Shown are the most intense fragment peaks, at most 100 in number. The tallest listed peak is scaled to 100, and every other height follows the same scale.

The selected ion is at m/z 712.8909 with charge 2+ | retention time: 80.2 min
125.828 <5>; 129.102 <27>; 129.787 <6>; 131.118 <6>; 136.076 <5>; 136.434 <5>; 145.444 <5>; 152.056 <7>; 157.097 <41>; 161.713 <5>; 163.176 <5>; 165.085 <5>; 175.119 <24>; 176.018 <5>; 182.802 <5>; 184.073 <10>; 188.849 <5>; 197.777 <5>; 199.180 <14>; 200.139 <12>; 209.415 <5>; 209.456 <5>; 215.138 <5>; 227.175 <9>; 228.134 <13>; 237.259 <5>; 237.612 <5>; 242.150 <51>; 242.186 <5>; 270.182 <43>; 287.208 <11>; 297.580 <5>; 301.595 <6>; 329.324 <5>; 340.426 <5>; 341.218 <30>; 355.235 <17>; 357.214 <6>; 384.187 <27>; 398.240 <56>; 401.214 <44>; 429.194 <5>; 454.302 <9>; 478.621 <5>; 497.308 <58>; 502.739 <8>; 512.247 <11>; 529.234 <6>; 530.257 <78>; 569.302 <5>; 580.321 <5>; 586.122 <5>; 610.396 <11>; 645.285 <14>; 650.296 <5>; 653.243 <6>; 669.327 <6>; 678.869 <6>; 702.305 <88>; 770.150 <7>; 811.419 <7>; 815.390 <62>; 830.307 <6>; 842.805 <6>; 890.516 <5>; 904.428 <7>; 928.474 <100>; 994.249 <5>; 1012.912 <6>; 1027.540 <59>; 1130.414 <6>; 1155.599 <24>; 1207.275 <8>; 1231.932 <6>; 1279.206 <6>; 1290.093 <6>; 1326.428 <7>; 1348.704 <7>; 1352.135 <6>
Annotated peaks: 928.474 [y8] | 702.305 [y6] | 530.257 [y4] | 815.390 [y7] | 1027.540 [y9] | 497.308 [b4] | 398.240 [b3] | 242.150 [int. IQ] | 401.214 [y3] | 270.182 [b2] | 157.097 [b1] | 341.218 [int. IQV] | 384.187 [y3-17] | 129.102 [a1] | 1155.599 [y10] | 175.119 [y1] | 199.180 [int. LI-28] | 645.285 [y5] | 228.134 [int. QV] | 200.139 [int. QV-28] | 610.396 [b5] | 512.247 [y4-18] | 227.175 [int. LI] | 454.302 [int. IQVL] | 242.186 [a2] | 569.302 [y10-18(2+)]
Match: [Carbamyl]-LIQVLIGDEPER (firm)
Modified residues: carbamylation on the N-terminus | Chemical formula: C62H105N17O21 | Precursor mass error: +0.1 ppm | Species: Homo sapiens | Neutral mass: 1423.767 Da | Order not fixed by the main ion series: P10-E11

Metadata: The specimen is from Homo sapiens. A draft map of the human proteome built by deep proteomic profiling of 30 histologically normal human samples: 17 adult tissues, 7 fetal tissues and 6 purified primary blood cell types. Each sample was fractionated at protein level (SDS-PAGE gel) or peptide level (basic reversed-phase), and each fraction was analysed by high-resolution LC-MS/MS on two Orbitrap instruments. Conditions of this sample: clinical group: histologically normal; time: adult; material: monocytes; extract: basic reversed-phase peptide fractionation; method: basic reversed-phase fractionation, LTQ Orbitrap Elite; fraction: 17. Peptides were generated by digestion with trypsin. Fragmentation mode: HCD.